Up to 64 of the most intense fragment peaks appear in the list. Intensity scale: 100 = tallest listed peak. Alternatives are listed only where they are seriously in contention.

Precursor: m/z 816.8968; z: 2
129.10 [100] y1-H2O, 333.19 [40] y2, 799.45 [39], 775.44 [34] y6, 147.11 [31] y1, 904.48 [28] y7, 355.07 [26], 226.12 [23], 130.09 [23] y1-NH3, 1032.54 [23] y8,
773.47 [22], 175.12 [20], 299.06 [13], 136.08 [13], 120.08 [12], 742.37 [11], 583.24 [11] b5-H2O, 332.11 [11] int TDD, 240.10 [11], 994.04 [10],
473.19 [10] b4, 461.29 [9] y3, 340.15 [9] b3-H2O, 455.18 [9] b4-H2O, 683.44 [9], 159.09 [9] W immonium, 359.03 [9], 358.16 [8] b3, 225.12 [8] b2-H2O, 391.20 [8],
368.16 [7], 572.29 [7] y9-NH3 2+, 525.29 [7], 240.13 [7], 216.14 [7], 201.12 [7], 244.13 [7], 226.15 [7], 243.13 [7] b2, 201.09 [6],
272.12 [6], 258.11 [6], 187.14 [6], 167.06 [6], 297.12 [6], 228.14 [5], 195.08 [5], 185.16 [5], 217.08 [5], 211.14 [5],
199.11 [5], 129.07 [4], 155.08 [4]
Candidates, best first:
  [+27.9949]-ITDDQQESLNKWK (confidence 0.85)
  something unlisted (confidence 0.15)
Precursor mass error: -0.0 ppm | Share of listed intensity explained: 52% | Bond coverage: 9 of 12 | Organism: Mus musculus | Neutral mass: 1631.779 Da | Residues the ladder does not order: I1-T2, S8-N10

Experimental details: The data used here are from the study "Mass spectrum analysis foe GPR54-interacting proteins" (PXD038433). Sampled organism(s): Mus musculus. Sample details: strain: RAW264.7; material: macrophage cell line whole-cell lysate; time: 20 minutes; extract: anti-Gpr54 immunoprecipitation, on-bead tryptic digest. Cleavage enzyme: trypsin. Instrument: Q Exactive, HCD.